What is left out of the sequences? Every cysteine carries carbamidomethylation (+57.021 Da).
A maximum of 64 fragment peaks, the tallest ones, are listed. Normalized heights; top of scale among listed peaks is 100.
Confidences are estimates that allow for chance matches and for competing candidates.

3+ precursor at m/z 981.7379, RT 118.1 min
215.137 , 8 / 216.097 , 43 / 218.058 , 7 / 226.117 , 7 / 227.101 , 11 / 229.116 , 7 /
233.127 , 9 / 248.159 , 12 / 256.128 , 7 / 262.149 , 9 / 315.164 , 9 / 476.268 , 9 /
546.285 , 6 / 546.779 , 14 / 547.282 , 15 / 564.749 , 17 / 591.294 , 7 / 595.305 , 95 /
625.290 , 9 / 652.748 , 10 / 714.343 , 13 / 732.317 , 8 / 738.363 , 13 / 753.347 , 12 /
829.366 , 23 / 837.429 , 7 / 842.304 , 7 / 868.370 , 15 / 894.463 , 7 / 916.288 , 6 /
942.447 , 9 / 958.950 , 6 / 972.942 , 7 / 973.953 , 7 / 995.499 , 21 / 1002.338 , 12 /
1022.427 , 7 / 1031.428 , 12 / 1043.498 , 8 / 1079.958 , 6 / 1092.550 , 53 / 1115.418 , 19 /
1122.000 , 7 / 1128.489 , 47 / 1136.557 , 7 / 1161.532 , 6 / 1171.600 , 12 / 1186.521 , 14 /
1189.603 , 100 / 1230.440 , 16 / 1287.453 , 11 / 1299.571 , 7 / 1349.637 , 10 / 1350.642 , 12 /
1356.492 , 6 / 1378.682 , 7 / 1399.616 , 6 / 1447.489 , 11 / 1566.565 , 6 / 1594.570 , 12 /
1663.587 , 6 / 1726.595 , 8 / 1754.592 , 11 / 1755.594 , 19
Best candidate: SQVCDDHCIDGCFCPPGTVFDDITK
P(correct): 0.99
Modified residues: only the fixed ones | Share of listed intensity explained: 63% | Bonds covered: 17 of 24 | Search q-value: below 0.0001 | Measured neutral mass: 2942.192 Da
Fragment ions:
- y2 +TK, 248.16
- y4 +DI, 476.27
- y5 +D, 591.29
- y6 +F, 738.36
- y7 +V, 837.43
- y9 +GT, 995.50
- y10 +P, 1092.55
- y10²⁺, 546.78
- y11 +P, 1189.60
- y11²⁺, 595.31
- y12 +C, 1349.64
- b2 +SQ, 216.10
- b3 +V, 315.16
- b7, 842.30
- b8 +C, 1002.34
- b9 +I, 1115.42
- b10 +D, 1230.44
- b11 +G, 1287.45
- b12 +C, 1447.49
- b13 +F, 1594.57
- b14 +C, 1754.59
- y11-H2O, 1171.60
- a13, 1566.57
- a14, 1726.60
- internal GC, 218.06
- internal ID, 229.12
- internal PGT, 256.13
- y10²⁺ M+1, 547.28
- y12 M+1, 1350.64
- b14 M+1, 1755.59
Probable co-eluting peptide: ITASEALAHPYFAQYHDPDDEPEAEPYDQSFESR/4 at m/z 982.18, with b2 215.14, y2 262.15, y5 625.29, y6 753.35, y7 868.37, b9 894.46, y9 1128.49

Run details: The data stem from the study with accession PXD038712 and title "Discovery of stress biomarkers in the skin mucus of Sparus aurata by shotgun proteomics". The biological material was derived from Sparus aurata. Sample conditions: material: skin mucus; treatment: hypoxia. Digestion: trypsin. For these measurements the instrument was Q Exactive.